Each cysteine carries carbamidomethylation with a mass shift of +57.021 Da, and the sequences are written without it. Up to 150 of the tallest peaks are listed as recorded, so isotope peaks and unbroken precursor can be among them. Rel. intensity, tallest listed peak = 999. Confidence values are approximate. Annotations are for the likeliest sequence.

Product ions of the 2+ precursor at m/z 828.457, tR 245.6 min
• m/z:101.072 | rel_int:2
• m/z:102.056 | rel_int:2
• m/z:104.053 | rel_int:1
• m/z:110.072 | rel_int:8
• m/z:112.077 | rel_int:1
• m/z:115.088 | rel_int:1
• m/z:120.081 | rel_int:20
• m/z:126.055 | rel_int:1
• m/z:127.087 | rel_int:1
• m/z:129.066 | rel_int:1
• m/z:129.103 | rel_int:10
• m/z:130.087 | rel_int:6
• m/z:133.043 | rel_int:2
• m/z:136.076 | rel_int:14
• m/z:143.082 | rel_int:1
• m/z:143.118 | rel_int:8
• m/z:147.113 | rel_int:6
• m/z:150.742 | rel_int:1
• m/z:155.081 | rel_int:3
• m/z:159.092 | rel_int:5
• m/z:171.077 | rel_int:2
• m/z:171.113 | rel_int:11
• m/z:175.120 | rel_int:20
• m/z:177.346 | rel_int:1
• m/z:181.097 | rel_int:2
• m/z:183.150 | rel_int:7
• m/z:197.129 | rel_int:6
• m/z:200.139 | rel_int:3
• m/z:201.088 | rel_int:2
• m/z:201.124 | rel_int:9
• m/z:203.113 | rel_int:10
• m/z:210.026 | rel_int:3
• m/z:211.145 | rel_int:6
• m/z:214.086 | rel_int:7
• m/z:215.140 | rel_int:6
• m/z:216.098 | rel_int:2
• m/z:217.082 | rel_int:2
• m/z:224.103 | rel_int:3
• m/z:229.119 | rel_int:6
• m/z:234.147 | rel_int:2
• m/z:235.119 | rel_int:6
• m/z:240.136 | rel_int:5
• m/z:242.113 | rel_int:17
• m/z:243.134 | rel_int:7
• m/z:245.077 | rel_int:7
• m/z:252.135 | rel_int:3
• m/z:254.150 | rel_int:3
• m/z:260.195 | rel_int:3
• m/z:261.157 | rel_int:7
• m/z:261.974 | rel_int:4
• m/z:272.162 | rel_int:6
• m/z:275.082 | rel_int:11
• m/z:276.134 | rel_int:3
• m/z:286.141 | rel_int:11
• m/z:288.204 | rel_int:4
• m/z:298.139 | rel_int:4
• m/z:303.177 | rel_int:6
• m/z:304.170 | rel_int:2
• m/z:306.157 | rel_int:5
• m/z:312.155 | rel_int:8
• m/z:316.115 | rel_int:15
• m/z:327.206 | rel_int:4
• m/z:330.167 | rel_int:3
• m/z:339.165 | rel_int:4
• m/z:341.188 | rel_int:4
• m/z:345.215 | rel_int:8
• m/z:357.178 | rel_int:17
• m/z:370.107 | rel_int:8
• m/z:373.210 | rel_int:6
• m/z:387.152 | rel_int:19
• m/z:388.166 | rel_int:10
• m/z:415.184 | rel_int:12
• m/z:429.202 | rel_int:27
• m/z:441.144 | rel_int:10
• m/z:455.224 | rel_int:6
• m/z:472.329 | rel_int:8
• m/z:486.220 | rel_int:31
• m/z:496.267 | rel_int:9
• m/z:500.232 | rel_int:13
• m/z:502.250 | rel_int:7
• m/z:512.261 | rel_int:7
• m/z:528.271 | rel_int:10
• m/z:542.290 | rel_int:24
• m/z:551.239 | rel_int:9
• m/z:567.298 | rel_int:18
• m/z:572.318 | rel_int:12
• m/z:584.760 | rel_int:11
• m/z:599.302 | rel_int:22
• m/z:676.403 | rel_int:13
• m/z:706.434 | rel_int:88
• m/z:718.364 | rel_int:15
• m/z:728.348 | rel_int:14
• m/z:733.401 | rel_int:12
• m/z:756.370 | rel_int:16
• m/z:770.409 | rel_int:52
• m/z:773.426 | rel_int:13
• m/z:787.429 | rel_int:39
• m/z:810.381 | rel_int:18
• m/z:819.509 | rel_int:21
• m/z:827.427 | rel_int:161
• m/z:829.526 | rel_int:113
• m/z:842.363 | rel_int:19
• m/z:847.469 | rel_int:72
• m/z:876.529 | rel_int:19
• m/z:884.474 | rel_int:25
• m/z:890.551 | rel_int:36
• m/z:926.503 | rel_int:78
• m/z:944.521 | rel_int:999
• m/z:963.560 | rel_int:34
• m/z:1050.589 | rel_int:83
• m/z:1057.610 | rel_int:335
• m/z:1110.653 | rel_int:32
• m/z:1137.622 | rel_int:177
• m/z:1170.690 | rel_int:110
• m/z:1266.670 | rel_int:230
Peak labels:
immonium E 102.056
immonium F 120.081
a2 143.118
b2 171.113
y1 175.120
int. LP-CO 183.150
int. LD-CO 201.124
int. LP 211.145
int. EI-CO 215.140
int. DE-CO 217.082
int. LD 229.119
int. EI 243.134
int. DE 245.077
int. VAD 286.141
int. ADE 316.115
b4-H2O 339.165
b4 357.178
int. VADE 415.184
int. ADEI 429.202
b5 486.220
b6 599.302
y7 847.469
y8-H2O 926.503
y8 944.521
y9 1057.610
y10 1170.690
ID: AVADEILPPSFLLDR [very strong, 98%]
Modifications: none
Theoretical neutral mass: 1654.8930 Da
Bonds covered: 7 of 14
Organism: Toxoplasma gondii
Observed mass: 1654.899 Da
Order not shown by the fragments: A1-V2, A3-D4, P9-D14

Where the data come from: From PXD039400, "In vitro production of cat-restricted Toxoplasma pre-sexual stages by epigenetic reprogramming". Species listed for the study: Homo sapiens and Toxoplasma gondii RH. Conditions of this sample: strain: RH AP2XII-1 mAID / AP2XI-2 mAID; material: infected human foreskin fibroblast cells; genotype: AP2XII-1 and AP2XI-2 conditional double knockdown (auxin-inducible degron); treatment: indole-3-acetic acid (AP2 depletion); time: 48 h; medium: DMEM with 10% fetal bovine serum. For digestion, trypsin was used. Source instrument: Q Exactive HF.